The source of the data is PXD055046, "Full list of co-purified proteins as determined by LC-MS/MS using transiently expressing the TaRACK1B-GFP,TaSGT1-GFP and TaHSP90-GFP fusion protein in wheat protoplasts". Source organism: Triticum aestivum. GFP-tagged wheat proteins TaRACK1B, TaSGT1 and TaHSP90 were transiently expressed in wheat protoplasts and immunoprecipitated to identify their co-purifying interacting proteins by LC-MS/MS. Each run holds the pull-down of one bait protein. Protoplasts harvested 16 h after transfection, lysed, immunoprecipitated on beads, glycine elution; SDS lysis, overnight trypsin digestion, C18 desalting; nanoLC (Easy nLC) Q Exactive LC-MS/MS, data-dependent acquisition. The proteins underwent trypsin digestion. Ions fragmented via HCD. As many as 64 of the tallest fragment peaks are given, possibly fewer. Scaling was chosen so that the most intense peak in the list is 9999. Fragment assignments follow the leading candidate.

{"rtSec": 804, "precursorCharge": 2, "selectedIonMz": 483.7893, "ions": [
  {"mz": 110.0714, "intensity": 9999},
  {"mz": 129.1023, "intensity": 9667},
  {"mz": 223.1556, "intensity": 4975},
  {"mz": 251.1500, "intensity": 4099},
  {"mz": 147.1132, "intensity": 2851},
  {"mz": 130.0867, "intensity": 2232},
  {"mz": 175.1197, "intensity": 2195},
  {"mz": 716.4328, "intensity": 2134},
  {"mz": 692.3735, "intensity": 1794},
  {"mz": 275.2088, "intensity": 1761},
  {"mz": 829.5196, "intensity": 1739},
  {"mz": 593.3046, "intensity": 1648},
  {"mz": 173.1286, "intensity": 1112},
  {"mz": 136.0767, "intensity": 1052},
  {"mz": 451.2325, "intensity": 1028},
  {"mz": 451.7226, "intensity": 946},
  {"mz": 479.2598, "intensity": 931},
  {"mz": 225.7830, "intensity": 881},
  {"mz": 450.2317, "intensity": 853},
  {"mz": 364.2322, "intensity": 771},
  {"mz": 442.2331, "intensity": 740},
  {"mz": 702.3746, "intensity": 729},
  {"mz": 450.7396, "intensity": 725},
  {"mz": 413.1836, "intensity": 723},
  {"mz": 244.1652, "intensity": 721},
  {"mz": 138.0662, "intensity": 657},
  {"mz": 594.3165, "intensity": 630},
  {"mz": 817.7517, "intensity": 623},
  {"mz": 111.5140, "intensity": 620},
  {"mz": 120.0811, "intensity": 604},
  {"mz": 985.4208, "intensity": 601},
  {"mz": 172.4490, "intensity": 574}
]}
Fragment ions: 110.0714 (H immonium), 129.1023 (y1-H2O), 130.0867 (y1-NH3), 147.1132 (y1), 223.1556 (a2), 251.1500 (b2), 275.2088 (y2), 364.2322 (b3), 442.2331 (IDNV internal), 479.2598 (b4), 593.3046 (b5), 692.3735 (b6), 716.4328 (y6), 829.5196 (y7)
Putative peptide: HLIDNVKK (99%)
Modifications: none
Chemical formula: C43H75N13O12
Precursor error: -1.8 ppm
Matched intensity: 75%
Neutral mass: 965.564 Da
Residues whose order the peaks leave open: none